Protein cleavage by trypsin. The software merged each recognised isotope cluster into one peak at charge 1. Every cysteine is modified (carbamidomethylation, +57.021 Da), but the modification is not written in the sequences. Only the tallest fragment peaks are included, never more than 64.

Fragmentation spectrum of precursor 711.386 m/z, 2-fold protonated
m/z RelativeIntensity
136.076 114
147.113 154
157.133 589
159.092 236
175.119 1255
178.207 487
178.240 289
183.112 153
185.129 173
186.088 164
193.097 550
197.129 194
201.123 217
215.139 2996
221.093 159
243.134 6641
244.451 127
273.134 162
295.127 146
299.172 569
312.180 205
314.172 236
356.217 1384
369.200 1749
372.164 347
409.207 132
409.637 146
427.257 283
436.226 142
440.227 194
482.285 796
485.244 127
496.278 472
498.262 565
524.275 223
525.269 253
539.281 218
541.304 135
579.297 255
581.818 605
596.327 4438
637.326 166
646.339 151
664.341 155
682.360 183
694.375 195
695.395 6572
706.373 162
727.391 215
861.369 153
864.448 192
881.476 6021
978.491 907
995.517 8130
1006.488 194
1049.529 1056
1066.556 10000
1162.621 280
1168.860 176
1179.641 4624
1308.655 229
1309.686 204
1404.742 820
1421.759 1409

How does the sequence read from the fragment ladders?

Neutral precursor mass: 1420.757 Da, from m/z 711.386 at charge 2+.

The y ions, taken from the C-terminus, build up from water plus a proton (19.018):
y1 175.119: +156.101 = R
y2 312.180: +137.061 = H
y3 369.200: +57.020 = G
y4 482.285: +113.085 = L/I
y5 596.327: +114.042 = N
y6 695.395: +99.068 = V
y7 881.476: +186.081 = W
y8 995.517: +114.041 = N
y9 1066.556: +71.039 = A
y10 1179.641: +113.085 = L/I
Whole peptide (MH+) minus the last y ion: 242.12 = a gap, perhaps E + L/I, or K + N

Reading the b ions from the N-terminus, with a proton (1.007) as the start:
b2 243.134: +242.127 = a gap, perhaps E + L/I, or K + N
b3 356.217: +113.083 = L/I
b4 427.257: +71.040 = A
b5 541.304: +114.047 = N

The steps fix [gap 242.127]LANWVNLGHR, where a mass stands for residues that they leave open. L = Leu or Ile.

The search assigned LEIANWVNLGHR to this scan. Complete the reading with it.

LE weighs 242.127, for the gap of 242.127.
Peptide mass: 1420.758 Da (calculated).

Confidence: secure, 99%
Fragment ions: internal-IA-CO at 157.133; immonium W at 159.092; y1 at 175.119; internal-IA at 185.129; internal-AN at 186.088; a2 at 215.139; b2 at 243.134; internal-IAN at 299.172; y2 at 312.180; internal-EIA at 314.172; b3 at 356.217; y3 at 369.200; b4 at 427.257; y4 at 482.285; y8++ at 498.262; b5-NH3 at 524.275; y9-NH3++ at 525.269; b5 at 541.304; y5-NH3 at 579.297; y10-NH3++ at 581.818; y5 at 596.327; y11-NH3++ at 646.339; y6 at 695.395; y7-NH3 at 864.448; y7 at 881.476; y8-NH3 at 978.491; y8 at 995.517; y9-NH3 at 1049.529; y9 at 1066.556; y10-NH3 at 1162.621; y10 at 1179.641; parent at 1421.759